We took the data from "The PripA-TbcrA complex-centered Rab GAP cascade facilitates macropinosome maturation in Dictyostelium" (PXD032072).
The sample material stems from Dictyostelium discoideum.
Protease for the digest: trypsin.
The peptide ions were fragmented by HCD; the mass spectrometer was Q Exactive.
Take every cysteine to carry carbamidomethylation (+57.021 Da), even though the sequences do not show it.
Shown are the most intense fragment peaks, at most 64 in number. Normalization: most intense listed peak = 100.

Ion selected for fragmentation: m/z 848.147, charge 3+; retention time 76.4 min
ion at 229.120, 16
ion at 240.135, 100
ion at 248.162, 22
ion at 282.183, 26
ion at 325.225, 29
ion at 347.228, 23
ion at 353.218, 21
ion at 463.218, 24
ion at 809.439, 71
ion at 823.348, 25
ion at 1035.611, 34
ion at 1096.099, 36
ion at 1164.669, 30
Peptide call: APAILDVIDKENVEIIGEYIVTK 0.90
Modifications: none
Formula: C116H192N26O37
Calculated mass: 2541.3942 Da
Cleavages seen: 7 of 22
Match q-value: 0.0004
Species: Dictyostelium discoideum
Stretches of unproven order: A1-A3, L5-V13, G17-I20, T22-K23
Matched peaks:
ion at 229.120, 16 <internal-LD>
ion at 240.135, 100 <b3>
ion at 248.162, 22 <y2>
ion at 282.183, 26 <internal-PAI>
ion at 325.225, 29 <a4>
ion at 347.228, 23 <y3>
ion at 353.218, 21 <b4>
ion at 463.218, 24 <internal-IGEY>
ion at 809.439, 71 <y7>
ion at 823.348, 25 <?>
ion at 1035.611, 34 <y9>
ion at 1096.099, 36 <?>
ion at 1164.669, 30 <y10>